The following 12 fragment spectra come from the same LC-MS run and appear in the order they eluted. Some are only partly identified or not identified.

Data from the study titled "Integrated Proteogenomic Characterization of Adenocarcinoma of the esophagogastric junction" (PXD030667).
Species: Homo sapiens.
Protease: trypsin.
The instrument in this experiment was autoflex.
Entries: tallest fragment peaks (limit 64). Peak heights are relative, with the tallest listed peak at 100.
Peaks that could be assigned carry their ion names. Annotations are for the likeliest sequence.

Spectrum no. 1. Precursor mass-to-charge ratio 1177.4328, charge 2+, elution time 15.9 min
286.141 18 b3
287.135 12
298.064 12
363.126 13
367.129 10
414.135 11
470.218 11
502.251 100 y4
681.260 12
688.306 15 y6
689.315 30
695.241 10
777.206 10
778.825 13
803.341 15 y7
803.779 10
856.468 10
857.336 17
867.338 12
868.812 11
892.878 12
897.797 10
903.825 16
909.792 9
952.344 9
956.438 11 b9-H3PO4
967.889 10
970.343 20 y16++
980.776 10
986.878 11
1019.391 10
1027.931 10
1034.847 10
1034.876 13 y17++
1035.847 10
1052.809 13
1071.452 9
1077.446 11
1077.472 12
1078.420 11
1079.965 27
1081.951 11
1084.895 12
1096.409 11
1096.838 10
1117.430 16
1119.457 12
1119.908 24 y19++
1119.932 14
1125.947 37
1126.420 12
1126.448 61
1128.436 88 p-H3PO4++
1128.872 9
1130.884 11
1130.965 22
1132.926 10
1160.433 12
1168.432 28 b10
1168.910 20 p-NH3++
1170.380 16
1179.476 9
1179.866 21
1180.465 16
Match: DAVETNEKS(ph)NDS(ph)TDGEPEEK (confidence 0.40); alternatively DAVETNEKSNDS(ph)T(ph)DGEPEEK (confidence 0.25); alternatively DAVETNEKS(ph)NDST(ph)DGEPEEK (confidence 0.20)
Same sequence; the site is what is uncertain.

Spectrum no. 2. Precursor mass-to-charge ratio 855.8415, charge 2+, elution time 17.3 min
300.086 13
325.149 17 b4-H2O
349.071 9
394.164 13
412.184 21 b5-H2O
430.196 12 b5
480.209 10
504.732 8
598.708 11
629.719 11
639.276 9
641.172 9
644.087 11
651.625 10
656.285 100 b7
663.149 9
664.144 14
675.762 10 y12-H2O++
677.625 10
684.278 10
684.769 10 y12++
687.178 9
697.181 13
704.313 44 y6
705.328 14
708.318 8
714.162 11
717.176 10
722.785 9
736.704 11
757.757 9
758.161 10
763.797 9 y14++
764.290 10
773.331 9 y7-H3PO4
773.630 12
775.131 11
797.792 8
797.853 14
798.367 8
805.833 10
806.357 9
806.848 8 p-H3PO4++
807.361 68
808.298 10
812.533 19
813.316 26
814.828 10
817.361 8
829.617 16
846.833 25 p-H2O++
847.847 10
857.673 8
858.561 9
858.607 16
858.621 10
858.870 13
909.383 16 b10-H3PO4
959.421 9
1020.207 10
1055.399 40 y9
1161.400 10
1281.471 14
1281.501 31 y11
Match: SPASSPEPSS(ph)PESESR (confidence 0.80); alternatively SPASSPEPS(ph)SPESESR (confidence 0.05)
Same sequence; the site is what is uncertain.

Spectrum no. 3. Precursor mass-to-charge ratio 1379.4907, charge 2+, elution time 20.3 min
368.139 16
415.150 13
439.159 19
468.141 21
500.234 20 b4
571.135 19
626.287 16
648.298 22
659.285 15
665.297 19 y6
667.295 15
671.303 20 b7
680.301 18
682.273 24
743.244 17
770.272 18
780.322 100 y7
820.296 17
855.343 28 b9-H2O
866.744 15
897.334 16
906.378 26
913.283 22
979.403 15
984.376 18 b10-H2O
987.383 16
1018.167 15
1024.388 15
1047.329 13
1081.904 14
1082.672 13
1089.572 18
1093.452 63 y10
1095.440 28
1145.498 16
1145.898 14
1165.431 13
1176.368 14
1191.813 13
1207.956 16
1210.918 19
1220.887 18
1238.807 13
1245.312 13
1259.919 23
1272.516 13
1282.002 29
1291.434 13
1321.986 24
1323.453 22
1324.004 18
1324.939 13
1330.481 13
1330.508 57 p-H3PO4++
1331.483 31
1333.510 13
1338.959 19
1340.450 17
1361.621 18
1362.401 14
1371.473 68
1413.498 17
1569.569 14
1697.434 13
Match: LQEEGGGSDEEET(ph)GS(ph)PSEDGM(ox)QSAR (confidence 0.30); alternatively LQEEGGGS(ph)DEEETGS(ph)PSEDGM(ox)QSAR (confidence 0.25)
Same sequence; the site is what is uncertain.

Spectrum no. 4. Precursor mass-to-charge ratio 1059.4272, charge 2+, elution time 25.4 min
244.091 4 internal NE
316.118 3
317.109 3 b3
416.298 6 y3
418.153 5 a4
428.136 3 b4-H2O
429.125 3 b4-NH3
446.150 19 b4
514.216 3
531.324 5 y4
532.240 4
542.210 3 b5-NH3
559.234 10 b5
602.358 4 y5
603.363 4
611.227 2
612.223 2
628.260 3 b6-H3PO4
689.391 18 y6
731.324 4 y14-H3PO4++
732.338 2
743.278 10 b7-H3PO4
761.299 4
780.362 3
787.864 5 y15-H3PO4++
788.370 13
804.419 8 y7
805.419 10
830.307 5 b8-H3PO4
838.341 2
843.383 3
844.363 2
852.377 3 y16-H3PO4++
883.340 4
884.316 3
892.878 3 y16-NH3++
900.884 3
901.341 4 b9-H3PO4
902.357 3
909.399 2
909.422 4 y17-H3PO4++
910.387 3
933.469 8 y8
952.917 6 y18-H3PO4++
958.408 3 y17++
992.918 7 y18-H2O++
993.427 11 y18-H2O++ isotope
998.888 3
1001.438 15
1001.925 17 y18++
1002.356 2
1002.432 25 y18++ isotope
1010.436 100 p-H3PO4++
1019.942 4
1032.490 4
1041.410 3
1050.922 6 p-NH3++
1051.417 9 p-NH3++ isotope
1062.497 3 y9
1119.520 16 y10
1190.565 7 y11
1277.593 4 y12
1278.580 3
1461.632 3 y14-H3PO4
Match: DSNELS(ph)DSAGEEDSADLKR (confidence 0.90); alternatively DSNELSDS(ph)AGEEDSADLKR (confidence 0.10)
Same sequence; the site is what is uncertain.

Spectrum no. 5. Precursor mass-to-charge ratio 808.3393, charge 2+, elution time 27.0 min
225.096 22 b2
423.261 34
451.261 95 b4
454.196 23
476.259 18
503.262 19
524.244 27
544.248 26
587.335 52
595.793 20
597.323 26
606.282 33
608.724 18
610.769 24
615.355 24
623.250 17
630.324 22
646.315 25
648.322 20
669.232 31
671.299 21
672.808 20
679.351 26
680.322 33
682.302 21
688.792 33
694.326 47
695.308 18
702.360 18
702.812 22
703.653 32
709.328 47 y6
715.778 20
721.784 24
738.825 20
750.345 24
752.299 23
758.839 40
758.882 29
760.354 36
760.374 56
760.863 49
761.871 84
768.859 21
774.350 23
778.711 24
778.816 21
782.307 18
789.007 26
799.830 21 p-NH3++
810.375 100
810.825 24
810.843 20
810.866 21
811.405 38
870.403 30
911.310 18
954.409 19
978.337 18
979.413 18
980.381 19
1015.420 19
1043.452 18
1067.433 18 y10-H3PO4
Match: SHLLS(ph)SSDAEGNYR (confidence 0.45); alternatively SHLLSS(ph)SDAEGNYR (confidence 0.10)
Same sequence; the site is what is uncertain.

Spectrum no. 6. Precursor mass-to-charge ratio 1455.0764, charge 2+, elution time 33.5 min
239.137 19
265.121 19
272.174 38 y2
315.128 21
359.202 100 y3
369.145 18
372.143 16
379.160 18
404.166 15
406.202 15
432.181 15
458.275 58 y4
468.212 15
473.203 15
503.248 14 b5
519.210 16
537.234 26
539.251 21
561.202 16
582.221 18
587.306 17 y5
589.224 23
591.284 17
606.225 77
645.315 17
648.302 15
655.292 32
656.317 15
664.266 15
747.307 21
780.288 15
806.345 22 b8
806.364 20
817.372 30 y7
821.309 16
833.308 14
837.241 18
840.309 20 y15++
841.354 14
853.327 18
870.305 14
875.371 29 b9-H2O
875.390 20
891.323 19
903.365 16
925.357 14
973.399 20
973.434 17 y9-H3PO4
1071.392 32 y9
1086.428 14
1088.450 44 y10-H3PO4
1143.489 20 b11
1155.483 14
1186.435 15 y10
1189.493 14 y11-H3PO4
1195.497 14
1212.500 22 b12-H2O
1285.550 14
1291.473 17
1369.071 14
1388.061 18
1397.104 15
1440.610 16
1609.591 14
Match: SISQSSTDSYSSAASYTDSS(ph)DDEVSPR (confidence 0.75); alternatively SISQSSTDSYSSAASYTDS(ph)SDDEVSPR (confidence 0.10)
Same sequence; the site is what is uncertain.

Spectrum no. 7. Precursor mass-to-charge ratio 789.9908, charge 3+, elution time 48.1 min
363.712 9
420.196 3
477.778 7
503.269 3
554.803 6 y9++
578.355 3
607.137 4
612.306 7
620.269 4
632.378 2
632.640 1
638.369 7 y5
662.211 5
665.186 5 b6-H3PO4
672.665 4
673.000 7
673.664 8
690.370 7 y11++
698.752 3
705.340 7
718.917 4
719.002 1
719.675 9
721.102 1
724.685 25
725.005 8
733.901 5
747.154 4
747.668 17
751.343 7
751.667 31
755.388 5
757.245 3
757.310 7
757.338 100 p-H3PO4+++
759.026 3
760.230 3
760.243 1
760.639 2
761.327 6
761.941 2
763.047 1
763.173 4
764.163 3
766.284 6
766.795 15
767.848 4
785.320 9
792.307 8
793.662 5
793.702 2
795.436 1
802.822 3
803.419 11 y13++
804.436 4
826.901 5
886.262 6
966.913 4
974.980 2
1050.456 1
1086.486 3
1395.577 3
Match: S(ph)SS(ph)PEDPERDEEVLNHVLR (confidence 0.25); alternatively SS(ph)S(ph)PEDPERDEEVLNHVLR (confidence 0.25); alternatively S(ph)S(ph)SPEDPERDEEVLNHVLR (confidence 0.10)
Same sequence; the site is what is uncertain.

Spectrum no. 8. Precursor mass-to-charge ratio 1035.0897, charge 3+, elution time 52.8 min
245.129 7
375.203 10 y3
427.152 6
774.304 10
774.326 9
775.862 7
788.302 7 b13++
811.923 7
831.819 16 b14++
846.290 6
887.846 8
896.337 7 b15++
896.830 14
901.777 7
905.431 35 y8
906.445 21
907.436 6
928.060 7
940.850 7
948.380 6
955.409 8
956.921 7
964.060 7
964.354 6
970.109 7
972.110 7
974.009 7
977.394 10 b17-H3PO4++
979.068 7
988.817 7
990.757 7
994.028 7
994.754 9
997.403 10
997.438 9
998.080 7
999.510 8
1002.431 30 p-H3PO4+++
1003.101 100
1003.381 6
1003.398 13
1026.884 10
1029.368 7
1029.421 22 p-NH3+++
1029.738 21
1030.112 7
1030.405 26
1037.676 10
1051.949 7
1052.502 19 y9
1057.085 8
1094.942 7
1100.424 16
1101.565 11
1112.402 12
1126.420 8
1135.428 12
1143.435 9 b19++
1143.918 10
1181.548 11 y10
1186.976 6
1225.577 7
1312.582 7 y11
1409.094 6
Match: LEDS(ph)EVRSVAS(ph)NQSEMEFSSLQDMPK (confidence 0.35); alternatively LEDS(ph)EVRS(ph)VASNQSEMEFSSLQDMPK (confidence 0.30); alternatively LEDSEVRS(ph)VAS(ph)NQSEMEFSSLQDMPK (confidence 0.15)
Same sequence; the site is what is uncertain.

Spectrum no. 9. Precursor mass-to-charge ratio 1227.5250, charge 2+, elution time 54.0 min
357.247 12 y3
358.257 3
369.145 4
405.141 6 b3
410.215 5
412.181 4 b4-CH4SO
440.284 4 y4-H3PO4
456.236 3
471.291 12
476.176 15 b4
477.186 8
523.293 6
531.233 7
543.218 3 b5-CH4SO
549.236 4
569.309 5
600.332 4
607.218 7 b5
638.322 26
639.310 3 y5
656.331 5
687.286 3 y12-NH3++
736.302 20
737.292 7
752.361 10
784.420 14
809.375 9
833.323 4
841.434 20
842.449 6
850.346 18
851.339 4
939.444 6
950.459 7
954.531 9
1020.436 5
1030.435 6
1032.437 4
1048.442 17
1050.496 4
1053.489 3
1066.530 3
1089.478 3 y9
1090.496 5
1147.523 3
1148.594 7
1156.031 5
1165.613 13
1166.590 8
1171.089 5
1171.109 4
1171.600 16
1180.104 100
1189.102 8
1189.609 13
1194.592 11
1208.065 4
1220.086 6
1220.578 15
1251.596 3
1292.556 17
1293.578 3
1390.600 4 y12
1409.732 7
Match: M(ox)QEAMTQEVSDVFSDTTT(ph)PIK (confidence 0.75); alternatively M(ox)QEAMTQEVSDVFSDTT(ph)TPIK (confidence 0.05)
Same sequence; the site is what is uncertain.

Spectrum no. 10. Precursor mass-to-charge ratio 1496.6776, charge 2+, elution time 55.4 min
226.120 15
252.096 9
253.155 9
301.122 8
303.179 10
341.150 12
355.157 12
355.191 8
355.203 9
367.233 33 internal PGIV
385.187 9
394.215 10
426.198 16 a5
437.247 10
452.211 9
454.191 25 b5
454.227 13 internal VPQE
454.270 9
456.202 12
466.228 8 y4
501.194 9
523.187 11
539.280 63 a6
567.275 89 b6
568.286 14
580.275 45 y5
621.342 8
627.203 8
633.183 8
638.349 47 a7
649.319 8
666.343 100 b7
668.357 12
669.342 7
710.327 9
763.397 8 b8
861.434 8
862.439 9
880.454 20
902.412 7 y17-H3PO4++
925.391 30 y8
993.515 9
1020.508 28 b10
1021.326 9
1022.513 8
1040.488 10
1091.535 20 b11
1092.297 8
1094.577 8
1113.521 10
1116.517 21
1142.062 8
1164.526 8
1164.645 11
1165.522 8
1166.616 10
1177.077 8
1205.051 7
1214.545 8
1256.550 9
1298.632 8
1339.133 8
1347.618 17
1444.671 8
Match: SPDPGIVPQEAPVGNSLS(ph)ELSEENFDGK (confidence 0.70); alternatively SPDPGIVPQEAPVGNS(ph)LSELSEENFDGK (confidence 0.15)
Same sequence; the site is what is uncertain.

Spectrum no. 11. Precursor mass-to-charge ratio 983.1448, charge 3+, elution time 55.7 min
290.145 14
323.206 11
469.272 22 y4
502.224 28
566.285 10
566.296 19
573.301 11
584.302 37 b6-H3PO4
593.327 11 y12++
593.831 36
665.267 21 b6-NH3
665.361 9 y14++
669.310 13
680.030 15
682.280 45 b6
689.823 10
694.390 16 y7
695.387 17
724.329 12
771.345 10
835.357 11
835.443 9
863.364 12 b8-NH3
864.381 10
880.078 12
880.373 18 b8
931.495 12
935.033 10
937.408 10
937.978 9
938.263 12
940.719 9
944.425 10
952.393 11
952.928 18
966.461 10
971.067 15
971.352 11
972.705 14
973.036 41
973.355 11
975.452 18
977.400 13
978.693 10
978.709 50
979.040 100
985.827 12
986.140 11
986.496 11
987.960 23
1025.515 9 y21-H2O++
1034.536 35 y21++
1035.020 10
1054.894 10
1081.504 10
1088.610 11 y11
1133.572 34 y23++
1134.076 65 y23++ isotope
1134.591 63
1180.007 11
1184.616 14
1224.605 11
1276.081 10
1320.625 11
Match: S(ph)NSLTVPTPPGLDVC(cam)SGPPSPLPGAPPQK (confidence 0.45); alternatively SNSLT(ph)VPTPPGLDVC(cam)SGPPSPLPGAPPQK (confidence 0.25); alternatively SNS(ph)LTVPTPPGLDVC(cam)SGPPSPLPGAPPQK (confidence 0.20)
Same sequence; the site is what is uncertain.

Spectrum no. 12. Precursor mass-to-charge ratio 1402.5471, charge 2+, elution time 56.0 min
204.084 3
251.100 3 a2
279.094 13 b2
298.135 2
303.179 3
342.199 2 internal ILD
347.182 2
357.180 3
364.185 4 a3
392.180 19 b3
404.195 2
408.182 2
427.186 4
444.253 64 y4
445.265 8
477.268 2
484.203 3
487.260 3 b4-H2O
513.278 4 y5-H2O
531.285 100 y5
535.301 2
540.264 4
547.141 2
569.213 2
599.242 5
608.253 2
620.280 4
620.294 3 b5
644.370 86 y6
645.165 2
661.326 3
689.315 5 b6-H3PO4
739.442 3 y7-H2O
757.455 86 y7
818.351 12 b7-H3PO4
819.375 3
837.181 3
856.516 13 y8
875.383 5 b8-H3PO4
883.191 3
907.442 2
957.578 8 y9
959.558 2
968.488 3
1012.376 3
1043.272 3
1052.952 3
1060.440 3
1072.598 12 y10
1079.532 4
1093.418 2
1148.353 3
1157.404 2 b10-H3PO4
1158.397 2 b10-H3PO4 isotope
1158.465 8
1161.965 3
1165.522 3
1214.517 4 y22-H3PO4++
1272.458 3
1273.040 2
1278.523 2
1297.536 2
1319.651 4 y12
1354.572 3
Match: DYILDS(ph)EGDS(ph)DDSC(cam)DTVILSPTAR (confidence 0.95)